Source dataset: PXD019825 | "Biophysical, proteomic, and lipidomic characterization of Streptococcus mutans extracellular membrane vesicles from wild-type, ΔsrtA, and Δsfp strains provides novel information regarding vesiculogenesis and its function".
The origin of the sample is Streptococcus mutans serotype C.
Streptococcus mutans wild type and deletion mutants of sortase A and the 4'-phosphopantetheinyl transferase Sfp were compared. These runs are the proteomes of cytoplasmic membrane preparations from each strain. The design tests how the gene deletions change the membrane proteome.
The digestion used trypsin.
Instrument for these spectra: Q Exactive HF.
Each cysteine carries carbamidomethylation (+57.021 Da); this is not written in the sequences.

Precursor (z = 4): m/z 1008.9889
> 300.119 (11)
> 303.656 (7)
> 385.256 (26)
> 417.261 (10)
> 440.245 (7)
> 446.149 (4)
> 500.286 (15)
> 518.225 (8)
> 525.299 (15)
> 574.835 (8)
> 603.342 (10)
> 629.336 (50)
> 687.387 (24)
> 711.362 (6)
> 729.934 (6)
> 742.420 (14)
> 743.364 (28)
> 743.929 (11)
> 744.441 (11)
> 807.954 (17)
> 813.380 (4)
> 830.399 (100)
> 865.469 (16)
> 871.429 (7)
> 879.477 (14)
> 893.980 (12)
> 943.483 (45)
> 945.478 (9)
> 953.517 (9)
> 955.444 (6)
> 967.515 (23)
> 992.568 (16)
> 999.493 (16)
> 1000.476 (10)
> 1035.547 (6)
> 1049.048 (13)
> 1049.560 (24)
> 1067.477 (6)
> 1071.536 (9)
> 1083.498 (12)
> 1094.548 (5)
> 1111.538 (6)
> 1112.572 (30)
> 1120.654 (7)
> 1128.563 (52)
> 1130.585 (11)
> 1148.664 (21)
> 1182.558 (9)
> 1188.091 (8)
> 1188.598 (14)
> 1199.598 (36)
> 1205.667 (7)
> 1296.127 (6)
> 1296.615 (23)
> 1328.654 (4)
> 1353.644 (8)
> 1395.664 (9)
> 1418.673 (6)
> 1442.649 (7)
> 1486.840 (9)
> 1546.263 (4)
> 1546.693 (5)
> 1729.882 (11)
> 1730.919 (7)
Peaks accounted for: y3 (385.256), y4 (500.286), y6 (743.364), y7 (830.399), y8 (943.483), y9 (1071.536), y10 (1128.563), y11 (1199.598), y12 (1328.654), b3 (417.261), b5 (629.336), b6 (742.420), b7 (879.477), b7 2+ (440.245), b8 (992.568), b9 2+ (525.299), b10 (1148.664), b10 2+ (574.835), b11 (1205.667), b11 2+ (603.342), b13 2+ (687.387), b14 (1486.840), b14 2+ (743.929), b15 2+ (807.954), b16 2+ (865.469), b17 2+ (893.980), b18 2+ (967.515), b19 2+ (1049.048), b20 2+ (1130.585), b21 2+ (1188.091), b23 2+ (1296.127), y7-NH3 (813.380), y10-NH3 (1111.538), y11-NH3 (1182.558), a10 (1120.654), internal DTDN (446.149), b21 2+ iso1 (1188.598)
Ranking:
* RLFPDIHLGVGPAIQDGFYYDTDNEAGQISNEDLPR, probability 0.99
PTMs: none | Elemental formula: C179H266N48O59 | Calculated mass: 4031.9290 Da | Species: Streptococcus mutans | Measured neutral mass: 4031.926 Da